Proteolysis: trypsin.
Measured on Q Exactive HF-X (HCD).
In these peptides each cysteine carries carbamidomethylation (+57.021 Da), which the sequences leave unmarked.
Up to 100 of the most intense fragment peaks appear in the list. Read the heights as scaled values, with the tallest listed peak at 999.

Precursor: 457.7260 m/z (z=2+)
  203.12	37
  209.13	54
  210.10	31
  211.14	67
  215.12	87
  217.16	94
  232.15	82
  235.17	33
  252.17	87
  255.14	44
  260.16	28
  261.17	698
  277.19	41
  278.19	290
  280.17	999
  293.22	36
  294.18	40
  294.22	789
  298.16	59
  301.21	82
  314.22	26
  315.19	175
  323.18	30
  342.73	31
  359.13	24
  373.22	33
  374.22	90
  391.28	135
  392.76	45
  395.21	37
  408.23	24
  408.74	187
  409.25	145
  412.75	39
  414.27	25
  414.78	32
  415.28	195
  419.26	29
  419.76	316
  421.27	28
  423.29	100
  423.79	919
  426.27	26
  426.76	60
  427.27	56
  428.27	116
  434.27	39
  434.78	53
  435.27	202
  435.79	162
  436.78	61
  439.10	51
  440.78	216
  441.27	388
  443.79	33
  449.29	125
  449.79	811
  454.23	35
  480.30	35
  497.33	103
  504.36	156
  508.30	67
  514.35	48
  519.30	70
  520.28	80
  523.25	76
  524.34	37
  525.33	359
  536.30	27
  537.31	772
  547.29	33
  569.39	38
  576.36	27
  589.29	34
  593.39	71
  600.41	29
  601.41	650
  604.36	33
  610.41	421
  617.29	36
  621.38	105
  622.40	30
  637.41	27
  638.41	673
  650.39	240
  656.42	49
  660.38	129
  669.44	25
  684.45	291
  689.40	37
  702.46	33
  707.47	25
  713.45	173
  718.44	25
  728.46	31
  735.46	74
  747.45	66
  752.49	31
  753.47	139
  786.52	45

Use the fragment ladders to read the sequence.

The uncharged mass of the precursor at m/z 457.7260 (2+) is 913.437 Da.

From the C-terminus, the y series, with water plus one proton (19.018) as its origin:
y ion 294.22: +275.20 = a stretch that the mass alone does not identify
y ion 409.25: +115.03 = D
y ion 537.31: +128.06 = Q
y ion 650.39: +113.08 = L/I
y ion 747.45: +97.06 = P
Whole peptide (MH+) minus the last y ion: 166.99 = S(+79.97)

These steps get as far as S[Phospho]PLQD(275.20 Da), leaving the gaps open. L is written for L/I.

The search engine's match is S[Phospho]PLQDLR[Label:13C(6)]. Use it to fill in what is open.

LR[Label:13C(6)] weighs 275.205, for the gap of 275.20.
The whole peptide comes to 913.437 Da, against 913.437 measured.

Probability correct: 99%
Annotated peaks: 280.17 b_3-H3PO4; 294.22 y_2; 537.31 y_4; 650.39 y_5; 408.74 precursor-H3PO4^2; 409.25 y_3; 374.22 y_6^2; 520.28 y_4-NH3; 523.25 b_5-H3PO4; 519.30 y_4-H2O; 747.45 y_6; 277.19 y_2-NH3; 454.23 PLQD internal; 260.16 y_4-H2O^2; 408.23 b_4-H3PO4